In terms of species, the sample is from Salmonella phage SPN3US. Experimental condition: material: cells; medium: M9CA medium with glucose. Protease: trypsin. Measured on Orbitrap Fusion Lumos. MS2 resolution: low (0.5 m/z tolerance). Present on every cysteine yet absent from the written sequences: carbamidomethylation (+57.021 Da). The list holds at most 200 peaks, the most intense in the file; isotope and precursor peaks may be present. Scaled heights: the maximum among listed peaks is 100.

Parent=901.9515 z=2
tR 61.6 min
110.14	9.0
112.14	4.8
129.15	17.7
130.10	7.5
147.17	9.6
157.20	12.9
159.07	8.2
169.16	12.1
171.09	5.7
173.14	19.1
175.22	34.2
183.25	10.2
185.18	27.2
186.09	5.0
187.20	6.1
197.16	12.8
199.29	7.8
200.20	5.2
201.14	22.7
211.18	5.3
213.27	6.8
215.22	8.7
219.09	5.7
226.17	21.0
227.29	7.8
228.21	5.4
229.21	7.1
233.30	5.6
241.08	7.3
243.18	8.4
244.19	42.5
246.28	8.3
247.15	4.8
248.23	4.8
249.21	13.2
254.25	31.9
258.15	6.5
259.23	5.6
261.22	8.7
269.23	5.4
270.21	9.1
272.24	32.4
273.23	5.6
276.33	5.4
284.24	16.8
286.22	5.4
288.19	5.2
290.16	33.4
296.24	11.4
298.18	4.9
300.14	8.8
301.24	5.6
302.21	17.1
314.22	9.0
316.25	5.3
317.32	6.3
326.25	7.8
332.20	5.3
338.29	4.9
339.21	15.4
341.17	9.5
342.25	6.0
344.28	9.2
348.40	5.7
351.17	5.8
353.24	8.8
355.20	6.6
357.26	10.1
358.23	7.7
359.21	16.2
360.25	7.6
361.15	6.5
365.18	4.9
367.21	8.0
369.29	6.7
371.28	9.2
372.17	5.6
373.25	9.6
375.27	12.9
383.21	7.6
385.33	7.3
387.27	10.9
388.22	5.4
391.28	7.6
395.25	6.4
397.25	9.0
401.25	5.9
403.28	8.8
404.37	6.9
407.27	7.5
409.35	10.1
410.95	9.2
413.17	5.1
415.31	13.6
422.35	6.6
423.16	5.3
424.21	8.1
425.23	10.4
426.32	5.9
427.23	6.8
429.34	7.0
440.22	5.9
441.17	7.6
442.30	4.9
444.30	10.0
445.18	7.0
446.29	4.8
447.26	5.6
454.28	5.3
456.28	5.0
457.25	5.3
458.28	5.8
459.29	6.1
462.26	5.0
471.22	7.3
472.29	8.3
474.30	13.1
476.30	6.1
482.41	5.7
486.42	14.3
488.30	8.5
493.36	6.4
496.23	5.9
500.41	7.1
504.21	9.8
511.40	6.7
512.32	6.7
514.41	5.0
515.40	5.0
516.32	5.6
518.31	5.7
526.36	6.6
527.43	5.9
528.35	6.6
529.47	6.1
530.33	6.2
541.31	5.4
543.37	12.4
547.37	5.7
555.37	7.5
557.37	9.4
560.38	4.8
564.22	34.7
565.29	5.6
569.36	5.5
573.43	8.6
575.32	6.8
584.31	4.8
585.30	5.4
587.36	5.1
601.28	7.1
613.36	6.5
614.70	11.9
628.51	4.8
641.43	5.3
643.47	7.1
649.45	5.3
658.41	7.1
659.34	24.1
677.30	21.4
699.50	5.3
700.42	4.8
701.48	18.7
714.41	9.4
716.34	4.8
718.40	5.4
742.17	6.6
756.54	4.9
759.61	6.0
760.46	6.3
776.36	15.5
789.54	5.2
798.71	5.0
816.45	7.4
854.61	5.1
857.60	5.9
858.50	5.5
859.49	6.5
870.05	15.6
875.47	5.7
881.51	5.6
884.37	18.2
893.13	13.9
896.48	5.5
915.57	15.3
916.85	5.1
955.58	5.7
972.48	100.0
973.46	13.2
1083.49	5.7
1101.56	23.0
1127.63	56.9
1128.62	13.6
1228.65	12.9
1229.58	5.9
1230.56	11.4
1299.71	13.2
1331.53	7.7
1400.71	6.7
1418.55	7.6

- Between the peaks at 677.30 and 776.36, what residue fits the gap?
  For a gap of 99.06, the match is valine (V), with residue mass 99.07.

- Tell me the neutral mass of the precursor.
  Take the m/z, subtract 1.00728, multiply what remains by 2, and you get 1801.888 Da.

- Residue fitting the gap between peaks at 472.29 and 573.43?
  For a gap of 101.14, the match is threonine (T), with residue mass 101.05.

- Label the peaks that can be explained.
  175.22 y_1 +R, 290.16 y_2 +D, 564.22 y_4 +CN, 677.30 y_5 +I, 776.36 y_6 +V, 875.47 y_7 +V, 972.48 y_8 +P, 1101.56 y_9 +E, 1230.56 y_10 +E, 185.18 b_2 +LA, 272.24 b_3 +S, 385.33 b_4 +L, 472.29 b_5 +S, 573.43 b_6 +T, 659.34 y_5-H2O, 1400.71 y_12-H2O, 254.25 b_3-H2O, 367.21 b_4-H2O, 454.28 b_5-H2O, 555.37 b_6-H2O, 157.20 a_2, 244.19 a_3, 357.26 a_4, 444.30 a_5, 893.13 precursor-H2O^2, 565.29 y_4 13C, 973.46 y_8 13C

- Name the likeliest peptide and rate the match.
  LASLSTEEPVVICNDR [0.99]

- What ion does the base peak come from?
  m/z 972.48 is due to y_8, that is, the last 8 residues (PVVICNDR), charge 1+.

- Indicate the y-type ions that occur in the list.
  y1, y2, y4, y5, y6, y7, y8, y9 and y10.